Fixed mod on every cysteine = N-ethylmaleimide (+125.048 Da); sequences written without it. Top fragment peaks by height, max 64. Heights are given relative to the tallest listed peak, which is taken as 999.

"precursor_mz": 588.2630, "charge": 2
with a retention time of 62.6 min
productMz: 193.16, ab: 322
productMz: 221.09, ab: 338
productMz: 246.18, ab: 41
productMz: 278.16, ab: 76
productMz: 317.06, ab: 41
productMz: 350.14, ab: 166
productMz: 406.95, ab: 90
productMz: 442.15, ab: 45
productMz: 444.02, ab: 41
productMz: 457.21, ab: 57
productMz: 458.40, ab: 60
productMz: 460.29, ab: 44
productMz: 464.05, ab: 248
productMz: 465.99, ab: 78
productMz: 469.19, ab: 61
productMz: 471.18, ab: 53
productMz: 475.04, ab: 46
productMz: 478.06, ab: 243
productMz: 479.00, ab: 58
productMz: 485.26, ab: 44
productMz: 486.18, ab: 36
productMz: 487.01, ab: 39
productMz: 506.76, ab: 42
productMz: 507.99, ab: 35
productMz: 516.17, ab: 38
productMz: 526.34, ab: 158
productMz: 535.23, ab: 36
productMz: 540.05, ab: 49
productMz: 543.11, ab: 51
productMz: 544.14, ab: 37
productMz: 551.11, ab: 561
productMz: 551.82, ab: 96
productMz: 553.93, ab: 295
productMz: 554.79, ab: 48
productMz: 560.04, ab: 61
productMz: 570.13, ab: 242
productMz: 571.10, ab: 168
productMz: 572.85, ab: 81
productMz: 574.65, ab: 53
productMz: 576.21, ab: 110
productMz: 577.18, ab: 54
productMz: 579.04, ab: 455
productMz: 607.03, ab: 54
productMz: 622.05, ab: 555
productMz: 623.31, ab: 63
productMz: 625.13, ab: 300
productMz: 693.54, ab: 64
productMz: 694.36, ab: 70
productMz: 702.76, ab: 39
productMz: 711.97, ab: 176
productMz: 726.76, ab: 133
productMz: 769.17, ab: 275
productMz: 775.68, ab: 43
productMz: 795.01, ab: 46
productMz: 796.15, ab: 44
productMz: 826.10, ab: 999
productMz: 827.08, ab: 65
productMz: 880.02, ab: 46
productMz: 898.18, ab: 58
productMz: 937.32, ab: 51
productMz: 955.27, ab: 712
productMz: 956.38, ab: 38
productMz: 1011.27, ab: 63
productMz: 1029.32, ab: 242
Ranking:
1. GYEGFASWMK, confident, 99%
Calculated monoisotopic mass: 1174.5117 Da; Mass error: -0.2 ppm; Matched intensity: 71%; Bond coverage: 8 of 9
Ions assigned: 193.16 a2 | 221.09 b2 | 278.16 y2 | 350.14 b3 | 406.95 b4 | 464.05 y3 | 478.06 y8^2 | 551.11 y4 | 553.93 b5 | 554.79 b5 M+1 | 579.04 prec-H2O^2 | 607.03 b6-H2O | 622.05 y5 | 625.13 b6 | 711.97 b7 | 769.17 y6 | 826.10 y7 | 827.08 y7 M+1 | 898.18 b8 | 937.32 y8-H2O | 955.27 y8 | 956.38 y8 M+1 | 1011.27 b9-H2O | 1029.32 b9

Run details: Enzyme: trypsin. Spectra were recorded on Orbitrap Fusion Lumos using CID fragmentation. Fragment m/z values are accurate only to about 0.5.